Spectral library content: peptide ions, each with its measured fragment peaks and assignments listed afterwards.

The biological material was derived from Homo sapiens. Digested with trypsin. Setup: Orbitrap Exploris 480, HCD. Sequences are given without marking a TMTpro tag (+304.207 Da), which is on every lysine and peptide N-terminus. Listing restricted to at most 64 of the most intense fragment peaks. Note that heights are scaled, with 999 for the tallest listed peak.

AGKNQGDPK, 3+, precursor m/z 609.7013
110.071[101], 115.087[26], 136.076[57], 165.069[51]
173.150[51], 175.119[81], 179.170[48], 230.170[347]
232.177[85], 233.180[133], 276.102[42], 305.215[254] intact tag
319.210[37], 348.257[77] a1+, 370.210[33], 376.251[147] b1+
387.238[28], 388.234[77], 388.288[94], 390.246[29]
391.248[40], 392.251[61], 394.255[56], 433.273[46] b2+
450.300[31], 451.320[145] y1+, 490.313[42] b4++, 540.346[32]
547.369[63], 548.373[999] y2+, 640.365[171] b7++, 663.400[32] y3+
681.411[35], 705.440[28], 710.458[33], 720.422[49] y4+
726.428[27] y8++, 833.482[31], 833.978[66], 835.488[51]
836.491[77], 904.478[82], 959.451[38], 969.493[40]
975.517[35], 1101.564[26], 1102.568[37], 1105.576[37]
1106.585[38], 1118.588[90], 1119.590[191], 1122.601[124]
1123.604[167], 1124.606[196], 1279.727[81] b7+, 1490.797[27]
1498.835[33], 1504.822[42], 1506.822[118], 1510.839[31]
1512.841[74], 1514.850[56], 1516.852[70], 1518.854[65]
Assignment confidence: 0.99